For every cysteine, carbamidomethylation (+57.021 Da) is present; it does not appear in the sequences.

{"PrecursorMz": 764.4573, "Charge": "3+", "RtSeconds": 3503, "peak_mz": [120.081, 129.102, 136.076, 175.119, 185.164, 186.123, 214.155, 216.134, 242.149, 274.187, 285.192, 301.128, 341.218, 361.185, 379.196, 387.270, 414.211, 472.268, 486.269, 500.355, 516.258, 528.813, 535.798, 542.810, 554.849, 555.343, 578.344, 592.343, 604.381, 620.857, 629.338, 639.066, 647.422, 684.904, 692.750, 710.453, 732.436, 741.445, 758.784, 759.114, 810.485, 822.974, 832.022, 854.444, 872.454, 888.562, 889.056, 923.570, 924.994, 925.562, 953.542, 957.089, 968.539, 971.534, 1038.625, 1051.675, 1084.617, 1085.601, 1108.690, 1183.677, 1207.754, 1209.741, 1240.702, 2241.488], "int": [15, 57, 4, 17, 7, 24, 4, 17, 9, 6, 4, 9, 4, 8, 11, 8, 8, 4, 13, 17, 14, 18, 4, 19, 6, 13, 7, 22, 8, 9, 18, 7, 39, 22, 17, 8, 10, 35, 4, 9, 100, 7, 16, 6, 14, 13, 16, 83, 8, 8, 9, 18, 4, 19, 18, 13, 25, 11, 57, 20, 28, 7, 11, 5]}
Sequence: SKYHLKDVIVGKIYFLLVR
Reliability: 0.99
Next best: none
PTMs: none
Formula: C111H179N27O25
Theoretical neutral mass: 2290.3565 Da
Error: -2.8 ppm
Share of listed intensity explained: 82%
Measured neutral mass: 2290.350 Da
Fragment matches: 175.119 (y(1)); 274.187 (y(2)); 387.270 (y(3)); 500.355 (y(4)); 647.422 (y(5)); 810.485 (y(6)); 923.570 (y(7)); 1051.675 (y(8)); 1108.690 (y(9)); 554.849 (y(9)^2+); 1207.754 (y(10)); 604.381 (y(10)^2+); 710.453 (y(12)^2+); 832.022 (y(14)^2+); 888.562 (y(15)^2+); 957.089 (y(16)^2+); 1038.625 (y(17)^2+); 692.750 (y(17)^3+); 216.134 (b(2)); 379.196 (b(3)); 516.258 (b(4)); 629.338 (b(5)); 872.454 (b(7)); 971.534 (b(8)); 486.269 (b(8)^2+); 1084.617 (b(9)); 542.810 (b(9)^2+); 1183.677 (b(10)); 592.343 (b(10)^2+); 1240.702 (b(11)); 620.857 (b(11)^2+); 684.904 (b(12)^2+); 741.445 (b(13)^2+); 822.974 (b(14)^2+); 361.185 (b(3)-18); 854.444 (b(7)-18); 732.436 (b(13)-18^2+); 758.784 (p-17^3+); 186.123 (int. GK); 285.192 (int. VGK); 301.128 (int. YH); 414.211 (int. YHL); 120.081 (F immonium); 136.076 (Y immonium); 759.114 (p-17^3+ M+1); 889.056 (y(15)^2+ M+1)

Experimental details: Sample organism: Homo sapiens. Protease: trypsin. The technique used to fragment the peptides was HCD.